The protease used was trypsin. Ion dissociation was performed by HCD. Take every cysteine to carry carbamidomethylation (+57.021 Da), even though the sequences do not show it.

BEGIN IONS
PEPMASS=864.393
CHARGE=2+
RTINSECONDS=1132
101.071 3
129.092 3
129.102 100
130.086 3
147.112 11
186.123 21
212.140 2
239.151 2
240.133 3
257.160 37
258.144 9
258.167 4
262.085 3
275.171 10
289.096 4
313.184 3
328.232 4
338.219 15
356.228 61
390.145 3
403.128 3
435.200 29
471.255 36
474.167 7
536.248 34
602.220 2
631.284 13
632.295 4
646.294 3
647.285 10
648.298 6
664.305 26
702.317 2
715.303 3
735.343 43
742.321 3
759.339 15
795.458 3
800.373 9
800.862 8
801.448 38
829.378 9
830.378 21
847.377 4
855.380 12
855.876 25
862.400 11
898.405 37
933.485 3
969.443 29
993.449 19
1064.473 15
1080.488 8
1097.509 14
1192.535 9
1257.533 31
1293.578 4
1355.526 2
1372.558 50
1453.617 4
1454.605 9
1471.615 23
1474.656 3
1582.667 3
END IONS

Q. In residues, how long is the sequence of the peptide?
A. 15 residues long.

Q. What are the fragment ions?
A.
m/z 147.112: y1
m/z 275.171: y2
m/z 435.200: y3
m/z 536.248: y4
m/z 664.305: y5
m/z 735.343: y6
m/z 898.405: y7
m/z 969.443: y8
m/z 1097.509: y9
m/z 1257.533: y10
m/z 1372.558: y11
m/z 1471.615: y12
m/z 257.160: b3
m/z 356.228: b4
m/z 471.255: b5
m/z 631.284: b6
m/z 759.339: b7
m/z 830.378: b8
m/z 993.449: b9
m/z 1064.473: b10
m/z 1192.535: b11
m/z 1293.578: b12
m/z 1453.617: b13
m/z 129.102: y1-H2O
m/z 130.086: y1-NH3
m/z 258.144: y2-NH3
m/z 646.294: y5-H2O
m/z 647.285: y5-NH3
m/z 1355.526: y11-NH3
m/z 1454.605: y12-NH3
m/z 239.151: b3-H2O
m/z 240.133: b3-NH3
m/z 338.219: b4-H2O
m/z 742.321: b7-NH3
m/z 101.071: a2
m/z 328.232: a4
m/z 855.380: prec-H2O^2+
m/z 855.876: prec-NH3^2+
m/z 186.123: internal-GK
m/z 262.085: internal-TC
m/z 289.096: internal-CQ
m/z 390.145: internal-QTC

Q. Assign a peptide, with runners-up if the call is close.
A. AGKVDCQAYAQTCQK (prob. 0.99)

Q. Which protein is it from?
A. DnaJ homolog subfamily C member 10 (DNAJC10, Q8IXB1), residues 723 to 737.

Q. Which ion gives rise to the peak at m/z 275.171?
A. At m/z 275.171: y2, corresponding to the last 2 residues (QK), charge 1+.